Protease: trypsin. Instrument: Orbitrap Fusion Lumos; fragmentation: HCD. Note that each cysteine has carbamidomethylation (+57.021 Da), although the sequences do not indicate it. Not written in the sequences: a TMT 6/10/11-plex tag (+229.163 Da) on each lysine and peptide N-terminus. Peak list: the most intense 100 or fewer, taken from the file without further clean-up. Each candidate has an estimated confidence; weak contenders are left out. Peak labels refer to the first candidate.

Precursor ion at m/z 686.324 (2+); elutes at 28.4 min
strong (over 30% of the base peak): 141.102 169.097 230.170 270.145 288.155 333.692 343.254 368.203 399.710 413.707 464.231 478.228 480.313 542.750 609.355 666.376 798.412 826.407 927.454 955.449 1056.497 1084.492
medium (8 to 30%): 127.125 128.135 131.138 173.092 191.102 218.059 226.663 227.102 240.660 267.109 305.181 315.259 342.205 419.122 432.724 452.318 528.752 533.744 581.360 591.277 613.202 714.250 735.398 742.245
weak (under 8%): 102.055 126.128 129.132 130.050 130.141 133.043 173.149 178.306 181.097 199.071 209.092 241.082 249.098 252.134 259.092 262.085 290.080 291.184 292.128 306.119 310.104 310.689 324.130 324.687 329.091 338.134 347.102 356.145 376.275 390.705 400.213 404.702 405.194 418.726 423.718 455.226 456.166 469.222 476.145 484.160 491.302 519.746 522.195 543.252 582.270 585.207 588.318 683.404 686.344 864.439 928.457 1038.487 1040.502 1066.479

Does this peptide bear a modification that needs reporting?
No, none.

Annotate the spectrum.
191.102 [y2]; 288.155 [y3]; 343.254 [b1]; 480.313 [b2]; 609.355 [b3]; 666.376 [b4]; 826.407 [b5]; 413.707 [b5^2]; 955.449 [b6]; 478.228 [b6^2]; 1084.492 [b7]; 542.750 [b7^2]; 591.277 [b8^2]; 102.055 [y1-H2O]; 173.092 [y2-H2O]; 270.145 [y3-H2O]; 404.702 [b5-H2O^2]; 469.222 [b6-H2O^2]; 1066.479 [b7-H2O]; 533.744 [b7-H2O^2]; 582.270 [b8-H2O^2]; 315.259 [a1]; 452.318 [a2]; 581.360 [a3]; 798.412 [a5]; 927.454 [a6]; 1056.497 [a7]; 141.102 [internal PA-CO]; 169.097 [internal PA]; 209.092 [internal EP-H2O]; 218.059 [internal GC]; 227.102 [internal EP]; 241.082 [internal EE-H2O]; 249.098 [internal HE-H2O]; 259.092 [internal EE]; 262.085 [internal CE-CO]; 267.109 [internal HE]; 290.080 [internal CE]; 306.119 [internal HEG-H2O]; 324.130 [internal HEG]; 329.091 [internal EGC-H2O]; 338.134 [internal EEP-H2O]; 347.102 [internal EGC]; 356.145 [internal EEP]; 419.122 [internal CEE]; 476.145 [internal EGCE]; 484.160 [internal HEGC]; 133.043 [immonium C(cam)]; 230.170 [whole tag]; 126.128 [reporter]; 127.125 [reporter]; 128.135 [reporter]; 129.132 [reporter]; 130.141 [reporter]; 131.138 [reporter]; 543.252 [b7^2 iso1]; 928.457 [a6 iso1]

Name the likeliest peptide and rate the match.
IHEGCEEPAT
Probability correct: 99%
Other possibilities: -

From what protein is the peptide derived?
Clathrin heavy chain 1 (Cltc, Q68FD5), residues 866 to 875; number of other genes with the same peptide: 1.

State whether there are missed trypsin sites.
No missed sites.